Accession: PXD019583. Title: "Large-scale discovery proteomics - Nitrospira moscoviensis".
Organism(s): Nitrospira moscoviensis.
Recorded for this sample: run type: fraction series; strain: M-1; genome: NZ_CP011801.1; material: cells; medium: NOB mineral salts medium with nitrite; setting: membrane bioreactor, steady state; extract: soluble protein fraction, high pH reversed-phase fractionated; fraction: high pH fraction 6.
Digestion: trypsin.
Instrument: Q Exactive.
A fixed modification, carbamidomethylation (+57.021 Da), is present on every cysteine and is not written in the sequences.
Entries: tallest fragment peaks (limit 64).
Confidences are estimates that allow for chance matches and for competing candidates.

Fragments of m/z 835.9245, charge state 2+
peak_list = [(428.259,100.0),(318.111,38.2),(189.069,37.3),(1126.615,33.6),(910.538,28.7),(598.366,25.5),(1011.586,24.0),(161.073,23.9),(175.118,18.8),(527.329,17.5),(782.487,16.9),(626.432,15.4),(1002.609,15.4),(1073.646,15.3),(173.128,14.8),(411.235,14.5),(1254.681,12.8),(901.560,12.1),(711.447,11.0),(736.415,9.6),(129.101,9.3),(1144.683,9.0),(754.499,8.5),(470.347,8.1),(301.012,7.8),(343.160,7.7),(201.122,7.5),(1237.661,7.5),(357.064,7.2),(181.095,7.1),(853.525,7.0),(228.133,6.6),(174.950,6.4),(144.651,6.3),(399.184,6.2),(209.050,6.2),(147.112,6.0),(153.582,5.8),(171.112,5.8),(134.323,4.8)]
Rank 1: GMEVQDTGAAIAVPVGR
Certainty: 99%
Precursor error: -6.8 ppm | Source protein: ATP synthase subunit beta (atpD, A0A0K2G7Z8) | Precursor neutral mass: 1669.834 Da | Stretches of unproven order: G1-M2, P14-G16
Explained peaks: a2 (161.07) | int AV (171.11) | y1 (175.12) | b2 (189.07) | int VQ (228.13) | b3 (318.11) | int VQD (343.16) | y4-NH3 (411.24) | y4 (428.26) | y5 (527.33) | y6 (598.37) | y7 (711.45) | y8 (782.49) | y9 (853.53) | y10 (910.54) | y11 (1011.59) | y12 (1126.62) | y13-NH3 (1237.66) | y13 (1254.68)
Apparently also in the isolation window: SLPTEAATFQPILKR, charge 2, m/z 836.47; its peaks: b2 (201.12) | y5 (626.43) | y7 (901.56) | y8 (1002.61) | y9 (1073.65) | y10 (1144.68)